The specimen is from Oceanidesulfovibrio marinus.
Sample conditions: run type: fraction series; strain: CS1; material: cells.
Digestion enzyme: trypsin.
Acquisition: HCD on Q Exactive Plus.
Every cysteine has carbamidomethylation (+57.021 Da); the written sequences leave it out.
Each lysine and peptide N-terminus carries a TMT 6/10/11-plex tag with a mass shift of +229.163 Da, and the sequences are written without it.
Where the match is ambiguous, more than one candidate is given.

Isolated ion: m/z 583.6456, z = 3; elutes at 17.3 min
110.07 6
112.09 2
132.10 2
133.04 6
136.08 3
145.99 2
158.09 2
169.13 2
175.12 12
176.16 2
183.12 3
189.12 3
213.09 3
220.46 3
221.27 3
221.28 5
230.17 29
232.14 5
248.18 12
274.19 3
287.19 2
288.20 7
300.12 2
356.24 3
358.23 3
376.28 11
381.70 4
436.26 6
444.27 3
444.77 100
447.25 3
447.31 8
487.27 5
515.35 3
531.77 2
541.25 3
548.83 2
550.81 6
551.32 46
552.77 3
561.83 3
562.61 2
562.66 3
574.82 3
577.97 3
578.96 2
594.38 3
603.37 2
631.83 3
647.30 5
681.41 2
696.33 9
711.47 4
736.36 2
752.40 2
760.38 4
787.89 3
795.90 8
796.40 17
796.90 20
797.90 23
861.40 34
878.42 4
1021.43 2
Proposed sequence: GAECVDCPVRK
Posterior probability: 0.99
Mods: only the fixed ones
Formula: C67[13C]8H127N19[15N]2O22S2
Calculated monoisotopic mass: 1747.9115 Da
Matched intensity: 45%
Bonds covered: 7 of 10
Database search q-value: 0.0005
Precursor neutral mass: 1747.915 Da
Stretches of unproven order: V5-D6, P8-R10
Annotation: 112.09 is imm(R-NH3), 133.04 is imm(C(cam)), 230.17 is tag ion, 287.19 is b1, 356.24 is y4-NH3 2+, 358.23 is b2, 376.28 is y1, 436.26 is y5-NH3 2+, 444.77 is y5 2+, 487.27 is b3, 515.35 is y2-NH3, 577.97 is precursor-NH3 3+, 631.83 is y8 2+, 647.30 is b4, 711.47 is y4-NH3, 861.40 is b6, 1021.43 is b7